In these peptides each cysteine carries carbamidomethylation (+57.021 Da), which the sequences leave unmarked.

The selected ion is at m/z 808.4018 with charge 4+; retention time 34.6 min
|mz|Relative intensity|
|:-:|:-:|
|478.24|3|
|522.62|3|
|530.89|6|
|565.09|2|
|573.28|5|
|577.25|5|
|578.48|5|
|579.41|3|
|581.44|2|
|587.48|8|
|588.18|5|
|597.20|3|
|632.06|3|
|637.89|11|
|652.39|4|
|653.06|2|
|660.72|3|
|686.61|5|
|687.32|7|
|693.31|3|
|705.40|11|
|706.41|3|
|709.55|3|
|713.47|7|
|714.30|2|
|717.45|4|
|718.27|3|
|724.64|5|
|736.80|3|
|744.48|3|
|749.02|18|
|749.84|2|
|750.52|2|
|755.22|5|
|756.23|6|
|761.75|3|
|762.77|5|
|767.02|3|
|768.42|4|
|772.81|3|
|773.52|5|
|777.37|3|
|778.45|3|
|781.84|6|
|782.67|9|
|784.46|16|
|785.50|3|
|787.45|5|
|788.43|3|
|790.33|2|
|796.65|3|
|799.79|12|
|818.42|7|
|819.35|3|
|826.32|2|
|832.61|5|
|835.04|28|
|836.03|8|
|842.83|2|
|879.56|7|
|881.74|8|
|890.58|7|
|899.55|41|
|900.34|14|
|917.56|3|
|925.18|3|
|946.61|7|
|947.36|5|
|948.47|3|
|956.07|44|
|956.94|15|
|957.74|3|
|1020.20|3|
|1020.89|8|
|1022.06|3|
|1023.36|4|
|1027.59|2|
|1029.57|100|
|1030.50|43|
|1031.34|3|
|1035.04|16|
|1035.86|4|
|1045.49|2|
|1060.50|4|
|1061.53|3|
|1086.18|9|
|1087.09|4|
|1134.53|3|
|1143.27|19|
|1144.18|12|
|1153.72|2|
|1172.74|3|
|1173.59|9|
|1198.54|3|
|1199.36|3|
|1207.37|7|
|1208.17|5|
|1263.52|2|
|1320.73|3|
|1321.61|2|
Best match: KEGYVQIQNIFLETAANEKEHAEMFYK
P(correct): 0.99
PTMs: none
Calculated monoisotopic mass: 3229.5754 Da
Precursor mass error: +0.8 ppm
Share of listed intensity explained: 49%
Cleavages seen: 13 of 26
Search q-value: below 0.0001
Source protein: Rubrerythrin family protein (B2M23_05680, A0AAC9QSX9)
Protein positions: 36-62
Organism: Eubacterium limosum
Neutral mass: 3229.578 Da
Identified fragments: 1029.57 (y17 2+), 956.07 (y16 2+), 899.55 (y15 2+), 835.04 (y14 2+), 1143.27 (y19 2+), 749.02 (y12 2+), 1035.04 (y26 3+), 784.46 (y13 2+), 637.89 (y16 3+), 705.40 (b6), 1173.59 (b10), 1086.18 (y18 2+), 587.48 (b10 2+), 946.61 (b8), 818.42 (b7), 577.25 (b5), 1060.50 (b9), 1061.53 (b9 iso1), 478.24 (b4), 706.41 (b6 iso1), 1320.73 (b11), 819.35 (b7 iso1), 1321.61 (b11 iso1)

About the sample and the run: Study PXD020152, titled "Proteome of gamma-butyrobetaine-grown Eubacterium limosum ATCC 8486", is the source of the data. In terms of species, the sample is from Eubacterium limosum. The sample: strain: ATCC 8486; genome: CP019962.1; material: cells; treatment: gamma-butyrobetaine as growth substrate; dose: 50 mM; medium: defined anaerobic low salt medium. Proteolysis was carried out with trypsin. Instrument | Orbitrap Fusion. Low-resolution MS/MS; allow 0.5 m/z on fragment masses.